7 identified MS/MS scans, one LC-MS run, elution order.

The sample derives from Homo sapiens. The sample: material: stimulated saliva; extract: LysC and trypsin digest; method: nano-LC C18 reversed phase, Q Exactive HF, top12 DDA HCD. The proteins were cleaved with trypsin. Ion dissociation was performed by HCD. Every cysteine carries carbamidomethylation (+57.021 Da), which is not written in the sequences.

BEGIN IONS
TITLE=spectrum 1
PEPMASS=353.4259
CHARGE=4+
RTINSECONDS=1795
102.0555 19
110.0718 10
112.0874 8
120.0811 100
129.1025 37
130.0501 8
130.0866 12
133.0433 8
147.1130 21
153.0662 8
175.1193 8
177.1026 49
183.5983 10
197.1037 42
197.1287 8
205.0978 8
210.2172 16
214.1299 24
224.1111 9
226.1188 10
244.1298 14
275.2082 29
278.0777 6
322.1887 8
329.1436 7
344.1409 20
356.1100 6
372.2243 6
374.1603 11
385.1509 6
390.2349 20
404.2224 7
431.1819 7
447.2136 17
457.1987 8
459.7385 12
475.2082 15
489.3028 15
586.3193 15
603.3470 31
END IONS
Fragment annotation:
* 147.1130 = y1
* 275.2082 = y2
* 390.2349 = y3
* 489.3028 = y4
* 603.3470 = y5
* 404.2224 = y7(2+)
* 214.1299 = b2
* 374.1603 = b3
* 475.2082 = b4
* 129.1025 = y1-H2O
* 130.0866 = y1-NH3
* 372.2243 = y3-H2O
* 586.3193 = y5-NH3
* 459.7385 = y8-H2O(2+)
* 197.1037 = b2-NH3
* 457.1987 = b4-H2O
* 447.2136 = a4
* 177.1026 = internal GF-CO
* 205.0978 = internal GF
* 244.1298 = internal DK
* 329.1436 = internal NVD
* 102.0555 = immonium E
* 112.0874 = immonium R-NH3
* 120.0811 = immonium F
* 133.0433 = immonium C(cam)
Candidates: {"GRCTEGFNVDKK": 0.99}
Formula: C58H95N19O20S

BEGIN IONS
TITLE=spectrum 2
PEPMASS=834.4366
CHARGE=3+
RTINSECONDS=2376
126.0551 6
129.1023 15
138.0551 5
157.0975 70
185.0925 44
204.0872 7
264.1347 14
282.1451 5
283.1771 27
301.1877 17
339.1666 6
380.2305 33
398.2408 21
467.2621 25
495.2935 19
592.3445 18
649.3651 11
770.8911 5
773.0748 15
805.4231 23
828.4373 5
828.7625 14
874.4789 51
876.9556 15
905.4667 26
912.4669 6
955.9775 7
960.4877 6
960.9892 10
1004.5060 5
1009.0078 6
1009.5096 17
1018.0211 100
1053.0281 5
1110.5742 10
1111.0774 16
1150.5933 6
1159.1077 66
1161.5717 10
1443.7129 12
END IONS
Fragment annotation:
* 301.1877 = y3
* 398.2408 = y4
* 495.2935 = y5
* 592.3445 = y6
* 649.3651 = y7
* 874.4789 = y9
* 828.4373 = y16(2+)
* 876.9556 = y17(2+)
* 905.4667 = y18(2+)
* 1018.0211 = y20(2+)
* 1110.5742 = y22(2+)
* 1159.1077 = y23(2+)
* 773.0748 = y23(3+)
* 805.4231 = y24(3+)
* 185.0925 = b2
* 282.1451 = b3
* 339.1666 = b4
* 467.2621 = b5
* 129.1023 = y1-H2O
* 283.1771 = y3-H2O
* 380.2305 = y4-H2O
* 770.8911 = y15-H2O(2+)
* 960.4877 = y19-H2O(2+)
* 960.9892 = y19-NH3(2+)
* 1009.0078 = y20-H2O(2+)
* 1009.5096 = y20-NH3(2+)
* 1150.5933 = y23-NH3(2+)
* 264.1347 = b3-H2O
* 157.0975 = a2
* 828.7625 = precursor-NH3(3+)
* 1111.0774 = y22(2+) M+1
Candidates: {"SPPGKPQGPPQQEGNKPQGPPPPGK": 0.99}
Formula: C110H173N33O34

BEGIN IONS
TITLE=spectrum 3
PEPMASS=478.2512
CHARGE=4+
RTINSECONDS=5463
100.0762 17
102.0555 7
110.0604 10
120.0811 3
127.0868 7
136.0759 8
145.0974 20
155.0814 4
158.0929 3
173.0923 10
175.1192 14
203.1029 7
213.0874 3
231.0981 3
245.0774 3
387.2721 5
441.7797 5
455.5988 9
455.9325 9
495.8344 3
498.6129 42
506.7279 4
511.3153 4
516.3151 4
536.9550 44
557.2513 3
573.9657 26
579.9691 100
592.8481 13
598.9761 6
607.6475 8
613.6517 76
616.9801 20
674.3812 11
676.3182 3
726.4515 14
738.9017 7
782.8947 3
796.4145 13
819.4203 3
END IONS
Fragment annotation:
* 175.1192 = y1
* 387.2721 = y3
* 516.3151 = y4
* 726.4515 = y6
* 441.7797 = y7(2+)
* 455.5988 = y10(3+)
* 498.6129 = y11(3+)
* 536.9550 = y12(3+)
* 579.9691 = y13(3+)
* 613.6517 = y14(3+)
* 173.0923 = b2
* 158.0929 = y1-NH3
* 511.3153 = y8-NH3(2+)
* 592.8481 = y9-NH3(2+)
* 674.3812 = y10-NH3(2+)
* 738.9017 = y11-NH3(2+)
* 796.4145 = y12-NH3(2+)
* 155.0814 = b2-H2O
* 145.0974 = a2
* 203.1029 = internal TE-CO
* 213.0874 = internal TE-H2O
* 231.0981 = internal TE
* 245.0774 = internal ED
* 102.0555 = immonium E
* 136.0759 = immonium Y
* 455.9325 = y10(3+) M+1
Candidates: {"ATEDEYYRRPLQ[+0.9840]VLR": 0.99}
Formula: C84H132N24O27

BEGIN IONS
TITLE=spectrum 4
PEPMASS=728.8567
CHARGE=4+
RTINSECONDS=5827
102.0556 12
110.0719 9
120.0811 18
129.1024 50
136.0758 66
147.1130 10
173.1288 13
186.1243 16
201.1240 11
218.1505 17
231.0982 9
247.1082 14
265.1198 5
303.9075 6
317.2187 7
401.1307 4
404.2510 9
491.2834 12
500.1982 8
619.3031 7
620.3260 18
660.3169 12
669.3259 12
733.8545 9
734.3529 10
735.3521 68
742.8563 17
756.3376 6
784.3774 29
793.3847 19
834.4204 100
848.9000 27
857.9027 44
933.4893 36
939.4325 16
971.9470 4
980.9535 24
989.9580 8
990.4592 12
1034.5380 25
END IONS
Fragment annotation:
* 147.1130 = y1
* 218.1505 = y2
* 317.2187 = y3
* 404.2510 = y4
* 491.2834 = y5
* 620.3260 = y6
* 735.3521 = y7
* 834.4204 = y8
* 933.4893 = y9
* 1034.5380 = y10
* 186.1243 = b2
* 669.3259 = b12(2+)
* 742.8563 = b13(2+)
* 793.3847 = b14(2+)
* 857.9027 = b15(2+)
* 939.4325 = b16(2+)
* 989.9580 = b17(2+)
* 129.1024 = y1-H2O
* 201.1240 = y2-NH3
* 733.8545 = b13-H2O(2+)
* 734.3529 = b13-NH3(2+)
* 784.3774 = b14-H2O(2+)
* 848.9000 = b15-H2O(2+)
* 980.9535 = b17-H2O(2+)
* 231.0982 = internal TE
* 247.1082 = internal YT-H2O
* 265.1198 = internal YT
* 102.0556 = immonium E
* 110.0719 = immonium H
* 120.0811 = immonium F
* 136.0758 = immonium Y
* 990.4592 = b17(2+) M+1
Candidates: {"GKPVHHFMNTSTFTEYTVVDESSVAK at M+1": 0.90}
Formula: C129H195N33O42S

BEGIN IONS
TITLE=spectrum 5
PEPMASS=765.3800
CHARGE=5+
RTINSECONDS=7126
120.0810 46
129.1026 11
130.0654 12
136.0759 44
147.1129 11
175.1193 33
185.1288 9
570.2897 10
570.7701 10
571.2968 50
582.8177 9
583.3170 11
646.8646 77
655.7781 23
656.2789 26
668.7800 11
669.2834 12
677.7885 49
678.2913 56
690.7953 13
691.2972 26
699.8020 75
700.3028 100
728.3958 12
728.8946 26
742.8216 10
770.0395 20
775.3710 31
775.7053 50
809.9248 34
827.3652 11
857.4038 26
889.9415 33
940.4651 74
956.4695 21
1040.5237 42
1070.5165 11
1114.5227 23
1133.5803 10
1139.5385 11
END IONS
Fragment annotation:
* 147.1129 = y1
* 646.8646 = y11(2+)
* 728.3958 = y12(2+)
* 809.9248 = y13(2+)
* 889.9415 = y14(2+)
* 940.4651 = y15(2+)
* 1040.5237 = y17(2+)
* 1133.5803 = y19(2+)
* 857.4038 = b8
* 956.4695 = b9
* 1070.5165 = b10
* 129.1026 = y1-H2O
* 1139.5385 = b11-H2O
* 120.0810 = immonium F
* 136.0759 = immonium Y
* 728.8946 = y12(2+) M+1
Candidates: {"SPIFGPEEVNSVEGNSVSITCYYPPTSVNRHTRK at M+1": 0.90}
Formula: C166H257N47O55S

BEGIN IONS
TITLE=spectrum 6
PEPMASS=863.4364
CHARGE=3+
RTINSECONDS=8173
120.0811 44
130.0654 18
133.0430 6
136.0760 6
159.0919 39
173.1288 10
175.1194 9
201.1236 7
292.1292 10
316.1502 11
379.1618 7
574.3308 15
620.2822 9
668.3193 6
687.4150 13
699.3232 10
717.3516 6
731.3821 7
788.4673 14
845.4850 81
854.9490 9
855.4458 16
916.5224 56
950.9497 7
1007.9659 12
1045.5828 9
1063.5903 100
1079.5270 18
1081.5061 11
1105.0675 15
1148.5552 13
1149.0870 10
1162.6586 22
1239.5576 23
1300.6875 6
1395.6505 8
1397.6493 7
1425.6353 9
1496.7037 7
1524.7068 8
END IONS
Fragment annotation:
* 175.1194 = y1
* 574.3308 = y5
* 687.4150 = y6
* 788.4673 = y7
* 845.4850 = y8
* 916.5224 = y9
* 1063.5903 = y10
* 1162.6586 = y11
* 1105.0675 = y19(2+)
* 292.1292 = b3
* 379.1618 = b4
* 731.3821 = b7
* 1079.5270 = b10
* 1239.5576 = b11
* 620.2822 = b11(2+)
* 1425.6353 = b12
* 1524.7068 = b13
* 950.9497 = b17(2+)
* 1045.5828 = y10-H2O
* 1397.6493 = a12
* 1496.7037 = a13
* 120.0811 = immonium F
* 133.0430 = immonium C(cam)
* 136.0760 = immonium Y
* 159.0919 = immonium W
Candidates: {"SGFSPVRYGQCWVFAGTLNTALR at M+1": 0.90}
Formula: C117H175N33O32S

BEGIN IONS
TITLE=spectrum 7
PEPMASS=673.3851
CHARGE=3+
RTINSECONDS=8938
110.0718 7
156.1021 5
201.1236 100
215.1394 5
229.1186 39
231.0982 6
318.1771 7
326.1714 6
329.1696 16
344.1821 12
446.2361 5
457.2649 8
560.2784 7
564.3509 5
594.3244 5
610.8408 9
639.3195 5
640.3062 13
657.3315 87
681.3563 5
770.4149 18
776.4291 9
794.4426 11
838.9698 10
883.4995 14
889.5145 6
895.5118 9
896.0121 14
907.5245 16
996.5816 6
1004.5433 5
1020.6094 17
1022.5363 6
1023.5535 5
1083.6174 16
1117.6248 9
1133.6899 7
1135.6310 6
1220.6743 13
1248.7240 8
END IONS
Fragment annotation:
* 318.1771 = y3
* 446.2361 = y4
* 560.2784 = y5
* 657.3315 = y6
* 329.1696 = y6(2+)
* 770.4149 = y7
* 883.4995 = y8
* 996.5816 = y9
* 1083.6174 = y10
* 1220.6743 = y11
* 610.8408 = y11(2+)
* 838.9698 = y15(2+)
* 895.5118 = y16(2+)
* 229.1186 = b2
* 1135.6310 = b10
* 1248.7240 = b11
* 640.3062 = y6-NH3
* 1004.5433 = b9-H2O
* 1117.6248 = b10-H2O
* 201.1236 = a2
* 215.1394 = internal IT
* 231.0982 = internal TE
* 326.1714 = internal ITE-H2O
* 344.1821 = internal ITE
* 457.2649 = internal IITE
* 110.0718 = immonium H
* 896.0121 = y16(2+) M+1
Candidates: {"N[+0.9840]IITEIIHSILLPNQNGK": 0.99}
Formula: C90H152N24O28